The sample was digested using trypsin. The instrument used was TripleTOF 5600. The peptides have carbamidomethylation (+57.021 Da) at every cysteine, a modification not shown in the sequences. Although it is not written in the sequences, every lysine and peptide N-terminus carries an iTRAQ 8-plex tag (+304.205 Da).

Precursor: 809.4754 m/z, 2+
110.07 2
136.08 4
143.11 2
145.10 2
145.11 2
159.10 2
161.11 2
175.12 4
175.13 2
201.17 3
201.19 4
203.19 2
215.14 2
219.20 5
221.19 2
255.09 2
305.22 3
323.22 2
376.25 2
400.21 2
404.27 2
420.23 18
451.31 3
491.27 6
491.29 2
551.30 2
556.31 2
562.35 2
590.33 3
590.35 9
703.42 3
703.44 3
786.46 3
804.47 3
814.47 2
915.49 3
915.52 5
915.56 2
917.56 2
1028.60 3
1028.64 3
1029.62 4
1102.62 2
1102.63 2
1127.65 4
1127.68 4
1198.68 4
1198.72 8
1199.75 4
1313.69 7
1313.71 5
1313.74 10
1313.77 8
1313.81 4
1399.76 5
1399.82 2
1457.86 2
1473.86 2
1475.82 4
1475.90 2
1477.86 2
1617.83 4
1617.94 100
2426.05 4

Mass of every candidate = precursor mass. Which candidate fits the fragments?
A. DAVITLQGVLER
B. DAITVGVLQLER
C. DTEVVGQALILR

DAVITLQGVLER, labeled A. Counting the matched b and y ions gives 13 for A, 7 for B and 3 for C.

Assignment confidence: very high
Annotated peaks:
y1: 175.12
y7: 814.47
y8: 915.52
y9: 1028.60
y10: 1127.68
y11: 1198.72
b1: 420.23
b2: 491.27
b3: 590.35
b4: 703.42
b5: 804.47
b6: 917.56
b8: 1102.63
y3-NH3: 400.21
y5-NH3: 556.31
b5-H2O: 786.46
a3: 562.35
precursor: 1617.94